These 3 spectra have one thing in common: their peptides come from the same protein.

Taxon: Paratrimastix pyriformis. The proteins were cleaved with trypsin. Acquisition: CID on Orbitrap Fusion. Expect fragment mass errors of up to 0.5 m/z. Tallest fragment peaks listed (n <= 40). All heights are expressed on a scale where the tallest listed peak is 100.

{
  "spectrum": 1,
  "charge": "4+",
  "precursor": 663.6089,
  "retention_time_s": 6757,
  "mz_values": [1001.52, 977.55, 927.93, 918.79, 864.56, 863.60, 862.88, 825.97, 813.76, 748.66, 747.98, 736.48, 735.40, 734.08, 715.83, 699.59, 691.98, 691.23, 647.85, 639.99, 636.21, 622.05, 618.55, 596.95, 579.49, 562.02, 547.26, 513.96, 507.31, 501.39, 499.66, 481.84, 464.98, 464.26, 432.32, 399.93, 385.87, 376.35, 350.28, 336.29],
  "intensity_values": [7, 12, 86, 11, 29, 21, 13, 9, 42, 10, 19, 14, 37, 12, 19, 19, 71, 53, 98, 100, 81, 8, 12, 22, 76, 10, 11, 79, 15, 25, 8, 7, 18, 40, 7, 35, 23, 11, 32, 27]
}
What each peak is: b15^3+ 639.99, y14^2+ 927.93, y3 or b9^2+ 636.21, b7^2+ 513.96, b8^2+ 579.49, y10^2+ 691.23, y12^2+ 813.76, b6^2+ 464.26, y4 735.40, b5^2+ 399.93, b4^2+ 350.28, y5 864.56, y6^2+ 501.39, b14^3+ 596.95, b17^3+ 715.83, y11^2+ 747.98, y2 507.31, y4 isotope 736.48, y13^2+ 862.88, b11^2+ 734.08, y1 376.35, b13^2+ 825.97, y6 1001.52
Rank 1: [+229.1629]-ANM[+15.9949]HVEVMIPVLAHEVEMK[+229.1629] - 99%

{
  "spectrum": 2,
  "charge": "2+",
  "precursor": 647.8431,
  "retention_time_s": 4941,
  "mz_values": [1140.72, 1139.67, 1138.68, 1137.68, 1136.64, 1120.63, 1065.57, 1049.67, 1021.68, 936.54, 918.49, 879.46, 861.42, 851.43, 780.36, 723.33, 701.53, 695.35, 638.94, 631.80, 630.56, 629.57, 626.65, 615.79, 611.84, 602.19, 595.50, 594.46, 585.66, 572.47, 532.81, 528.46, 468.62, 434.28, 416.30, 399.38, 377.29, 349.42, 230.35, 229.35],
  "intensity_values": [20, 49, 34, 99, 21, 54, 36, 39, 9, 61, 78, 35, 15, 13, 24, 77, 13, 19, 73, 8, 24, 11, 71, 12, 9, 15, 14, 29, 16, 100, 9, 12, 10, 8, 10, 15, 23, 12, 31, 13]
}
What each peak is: y6 572.47, y9 918.49, b4 723.33, precursor-H2O^2+ 638.94, b7 936.54, b9 1120.63, b8 1049.67, b6 879.46, b3 594.46, b5 780.36, b1 377.29, a4 695.35, y8 861.42, b3 isotope 595.50, y7 701.53, a6 851.43, a1 349.42, y4 or b2-H2O 416.30, b2 434.28
Rank 1: [+229.1629]-FGC[+57.0215]EGVGLAR - 99%

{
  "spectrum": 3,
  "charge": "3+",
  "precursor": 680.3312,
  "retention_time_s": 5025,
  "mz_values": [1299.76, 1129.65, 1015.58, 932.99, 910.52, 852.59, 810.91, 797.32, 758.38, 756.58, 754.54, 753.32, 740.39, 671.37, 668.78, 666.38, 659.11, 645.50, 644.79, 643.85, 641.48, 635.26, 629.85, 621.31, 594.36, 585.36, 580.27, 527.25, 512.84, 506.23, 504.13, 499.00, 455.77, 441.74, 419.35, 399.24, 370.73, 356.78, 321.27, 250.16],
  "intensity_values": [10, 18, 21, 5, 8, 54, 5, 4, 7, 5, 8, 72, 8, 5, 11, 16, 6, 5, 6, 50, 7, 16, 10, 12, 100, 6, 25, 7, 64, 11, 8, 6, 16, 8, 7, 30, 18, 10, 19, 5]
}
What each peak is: b8^2+ 594.36, y6 753.32, b7^2+ 512.84, y7 852.59, b9^2+ 643.85, b5^2+ 399.24, y8 1015.58, b3^2+ 321.27, b4^2+ 370.73, y9 1129.65, b6^2+ 455.77, b9-H2O^2+ or b9-NH3^2+ 635.26, y5 666.38, y4 506.23, y11 1299.76, b6 910.52, b4 740.39, b2 527.25, b11-H2O^2+ 758.38, y3 419.35, b8-H2O^2+ 585.36, b14^2+ 932.99, b12^2+ 810.91, b5 797.32
Rank 1: [+229.1629]-C[+57.0215]HNVGLNYVSC[+57.0215]SPFR - 99%

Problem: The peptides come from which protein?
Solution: Pyruvate, phosphate dikinase (PPDK, A0SNX6).

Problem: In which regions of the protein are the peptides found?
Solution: FGCEGVGLAR (547-556), ANMHVEVMIPVLAHEVEMK (693-711), CHNVGLNYVSCSPFR (840-854).

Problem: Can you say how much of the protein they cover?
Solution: The peptides include 44 of the 878 residues of the protein (5%).